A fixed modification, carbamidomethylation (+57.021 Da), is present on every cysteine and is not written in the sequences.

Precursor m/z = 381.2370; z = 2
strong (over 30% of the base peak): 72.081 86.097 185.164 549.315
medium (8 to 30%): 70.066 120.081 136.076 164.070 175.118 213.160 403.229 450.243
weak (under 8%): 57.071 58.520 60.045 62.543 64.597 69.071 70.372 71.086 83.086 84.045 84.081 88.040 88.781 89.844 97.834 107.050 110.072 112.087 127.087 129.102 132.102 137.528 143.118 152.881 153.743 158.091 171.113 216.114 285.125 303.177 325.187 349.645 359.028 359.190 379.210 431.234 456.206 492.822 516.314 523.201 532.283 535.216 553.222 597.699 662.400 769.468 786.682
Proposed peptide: VLVAFGR
Reliability: 95%
Chemical formula: C36H60N10O8
Monoisotopic mass: 760.4596 Da
Precursor error: -0.1 ppm
Matched intensity: 58%
Bonds covered: 5 of 6
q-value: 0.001
Measured neutral mass: 760.459 Da
Order not shown by the fragments: F5-G6
Ions assigned:
mz,ion
72.081,V immonium
86.097,L/I immonium
112.087,R-NH3 immonium
120.081,F immonium
143.118,int. VA-CO
158.091,y1-NH3
171.113,int. VA
175.118,y1
185.164,a2
213.160,b2
379.210,y3
450.243,y4
532.283,y5-NH3
549.315,y5
662.400,y6

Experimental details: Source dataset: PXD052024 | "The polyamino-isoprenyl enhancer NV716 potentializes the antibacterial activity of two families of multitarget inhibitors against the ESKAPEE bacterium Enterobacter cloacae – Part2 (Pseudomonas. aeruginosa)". Sample source (organism): Pseudomonas aeruginosa BWHPSA046. Experimental condition: strain: PAO1; material: total cell lysate; extract: streptavidin enrichment of desthiobiotin-clicked proteins. The protease used was trypsin. Acquisition instrument: Q Exactive Plus. Charge deconvolution was applied to those fragments whose charge was readable.